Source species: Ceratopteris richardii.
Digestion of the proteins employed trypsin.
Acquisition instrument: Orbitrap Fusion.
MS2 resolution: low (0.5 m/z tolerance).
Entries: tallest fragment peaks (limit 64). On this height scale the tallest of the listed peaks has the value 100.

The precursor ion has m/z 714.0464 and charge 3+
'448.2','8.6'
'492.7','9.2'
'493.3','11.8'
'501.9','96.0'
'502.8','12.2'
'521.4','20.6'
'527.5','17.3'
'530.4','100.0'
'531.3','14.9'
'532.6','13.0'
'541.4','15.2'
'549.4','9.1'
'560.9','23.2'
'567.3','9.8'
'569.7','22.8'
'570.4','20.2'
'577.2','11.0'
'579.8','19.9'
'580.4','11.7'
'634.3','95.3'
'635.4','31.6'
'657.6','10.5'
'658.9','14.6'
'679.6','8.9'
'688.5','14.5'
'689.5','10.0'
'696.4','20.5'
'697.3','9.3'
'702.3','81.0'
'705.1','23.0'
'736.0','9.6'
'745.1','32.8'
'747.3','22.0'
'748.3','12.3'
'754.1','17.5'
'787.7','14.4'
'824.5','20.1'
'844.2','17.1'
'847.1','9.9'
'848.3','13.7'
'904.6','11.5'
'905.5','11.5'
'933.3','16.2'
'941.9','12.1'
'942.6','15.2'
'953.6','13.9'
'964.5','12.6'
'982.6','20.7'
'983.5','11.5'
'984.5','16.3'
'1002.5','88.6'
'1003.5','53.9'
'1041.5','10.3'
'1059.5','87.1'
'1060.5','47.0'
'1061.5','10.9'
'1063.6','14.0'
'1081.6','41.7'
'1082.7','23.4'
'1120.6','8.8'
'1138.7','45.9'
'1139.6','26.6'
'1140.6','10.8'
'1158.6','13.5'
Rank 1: EKPVIGTVSAVGPGTLGEDGTR (99%)
Elemental formula: C91H154N26O33; Precursor mass error: +0.1 ppm; Share of listed intensity explained: 69%; Protein: 20 kDa chaperonin, chloroplastic (KP509_13G021600, A0A8T2TDX6); Location: 184-205; Protein's organism: Ceratopteris richardii; Residues the ladder does not order: E1-V4, G6-V8, S9-A10, G20-R22
Peak annotations: [(448.2, "y4"), (577.2, "y5"), (634.3, "y6"), (747.3, "y7"), (848.3, "y8"), (905.5, "y9"), (1002.5, "y10"), (501.9, "y10(2+)"), (1059.5, "y11"), (530.4, "y11(2+)"), (1158.6, "y12"), (579.8, "y12(2+)"), (658.9, "y14(2+)"), (787.7, "y17(2+)"), (844.2, "y18(2+)"), (567.3, "b5"), (824.5, "b8"), (982.6, "b10"), (1081.6, "b11"), (541.4, "b11(2+)"), (1138.7, "b12"), (754.1, "b16(2+)"), (847.1, "b18(2+)"), (904.6, "b19(2+)"), (984.5, "y10-H2O"), (549.4, "b5-H2O"), (1063.6, "b11-H2O"), (1120.6, "b12-H2O"), (745.1, "b16-H2O(2+)"), (635.4, "y6+i"), (748.3, "y7+i"), (1003.5, "y10+i"), (1060.5, "y11+i"), (1082.7, "b11+i"), (1139.6, "b12+i")]